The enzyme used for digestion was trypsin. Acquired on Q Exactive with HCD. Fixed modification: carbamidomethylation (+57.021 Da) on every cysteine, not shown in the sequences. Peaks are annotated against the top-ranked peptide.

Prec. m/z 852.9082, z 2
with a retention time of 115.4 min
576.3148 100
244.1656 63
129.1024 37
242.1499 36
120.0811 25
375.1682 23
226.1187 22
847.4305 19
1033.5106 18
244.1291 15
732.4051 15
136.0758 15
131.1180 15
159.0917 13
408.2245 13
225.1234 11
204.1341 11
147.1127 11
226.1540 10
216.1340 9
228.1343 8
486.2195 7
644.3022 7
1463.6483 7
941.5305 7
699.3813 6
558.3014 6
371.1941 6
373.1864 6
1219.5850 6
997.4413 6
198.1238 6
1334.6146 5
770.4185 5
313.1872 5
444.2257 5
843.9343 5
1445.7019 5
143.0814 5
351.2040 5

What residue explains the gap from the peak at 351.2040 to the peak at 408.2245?
It works out to 57.0205, which fits glycine (G) (residue mass 57.0215).

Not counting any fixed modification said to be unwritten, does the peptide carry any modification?
Modifications to report: none.

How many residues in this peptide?
The peptide has 15 residues.

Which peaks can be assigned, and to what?
| m/z | ion |
|---|---|
| 147.11 | y1 |
| 204.13 | y2 |
| 351.20 | y3 |
| 408.22 | y4 |
| 576.31 | y6 |
| 732.41 | y8 |
| 847.43 | y9 |
| 1033.51 | y10 |
| 1219.59 | y11 |
| 1334.61 | y12 |
| 1463.65 | y13 |
| 242.15 | b2 |
| 371.19 | b3 |
| 486.22 | b4 |
| 129.10 | y1-H2O |
| 225.12 | b2-NH3 |
| 226.12 | int PAG |
| 373.19 | int PAGF |
| 120.08 | imm. F |
| 159.09 | imm. W |

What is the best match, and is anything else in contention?
LQEDWWDGVPAGFGK - firm, 99%